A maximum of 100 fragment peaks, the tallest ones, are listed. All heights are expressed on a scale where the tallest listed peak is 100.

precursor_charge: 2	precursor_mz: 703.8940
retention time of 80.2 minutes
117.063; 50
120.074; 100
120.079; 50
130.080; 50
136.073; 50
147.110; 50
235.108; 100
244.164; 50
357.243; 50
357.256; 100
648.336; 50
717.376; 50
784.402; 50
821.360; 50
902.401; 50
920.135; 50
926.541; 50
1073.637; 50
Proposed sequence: FSVFNNEVIIPK (prob. 0.90)
Mods: none; Chemical formula: C67H103N15O18; Theoretical neutral mass: 1405.7606 Da; Intensity explained: 38%; Bonds covered: 4 of 11; Taxon: Chlamydomonas reinhardtii; Neutral mass: 1405.773 Da; Residues whose order the peaks leave open: F1-S2, V3-F4, N5-I9, P11-K12
Labelled peaks:
* 120.079 = F immonium
* 235.108 = b2+
* 244.164 = y2+
* 357.256 = y3+
* 821.360 = b7-NH3+
* 926.541 = y8+

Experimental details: Species of origin: Chlamydomonas reinhardtii. Protease: trypsin. The mass spectrometer was TripleTOF 5600.